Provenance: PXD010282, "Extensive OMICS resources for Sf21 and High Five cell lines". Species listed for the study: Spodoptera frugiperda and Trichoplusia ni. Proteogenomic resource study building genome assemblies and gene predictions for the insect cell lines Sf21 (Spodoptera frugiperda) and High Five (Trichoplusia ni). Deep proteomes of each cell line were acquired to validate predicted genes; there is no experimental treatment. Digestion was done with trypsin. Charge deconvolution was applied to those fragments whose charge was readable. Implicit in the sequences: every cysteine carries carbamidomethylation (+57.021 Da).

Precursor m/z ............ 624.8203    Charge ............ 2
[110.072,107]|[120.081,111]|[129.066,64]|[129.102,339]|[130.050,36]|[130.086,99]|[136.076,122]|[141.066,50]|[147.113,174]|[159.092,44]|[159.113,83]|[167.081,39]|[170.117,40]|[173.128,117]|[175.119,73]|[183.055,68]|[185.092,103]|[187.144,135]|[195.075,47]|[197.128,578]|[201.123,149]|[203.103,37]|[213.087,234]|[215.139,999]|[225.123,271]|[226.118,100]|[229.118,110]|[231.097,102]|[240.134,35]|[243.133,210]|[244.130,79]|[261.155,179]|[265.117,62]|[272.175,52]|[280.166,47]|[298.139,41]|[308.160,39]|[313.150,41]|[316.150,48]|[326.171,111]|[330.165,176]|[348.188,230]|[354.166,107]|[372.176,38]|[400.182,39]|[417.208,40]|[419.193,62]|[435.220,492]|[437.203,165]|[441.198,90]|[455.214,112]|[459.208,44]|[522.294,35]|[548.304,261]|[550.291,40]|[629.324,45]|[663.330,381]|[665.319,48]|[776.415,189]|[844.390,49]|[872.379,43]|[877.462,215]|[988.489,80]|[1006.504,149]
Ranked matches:
- ELETLDISSNK - 99%
PTMs: none; Elemental formula: C52H89N13O22; Precursor mass error: +1.2 ppm; Explained intensity: 67%; Precursor neutral mass: 1247.626 Da
Annotated peaks: 215.139 a2; 435.220 y4; 663.330 y6; 129.102 y1-H2O; 225.123 b2-H2O; 548.304 y5; 213.087 int ET-H2O; 348.188 y3; 877.462 y8; 243.133 b2; 776.415 y7; 261.155 y2; 330.165 int TLD; 147.113 y1; 201.123 int IS; 1006.504 y9; 173.128 int IS-CO; 455.214 b4-H2O; 229.118 int LD; 354.166 b3-H2O; 231.097 int ET; 130.086 y1-NH3; 988.489 b9; 244.130 y2-NH3; 316.150 int DIS; 459.208 int ETLD; 298.139 int DIS-H2O; 417.208 y4-H2O; 372.176 b3; 203.103 int ET-CO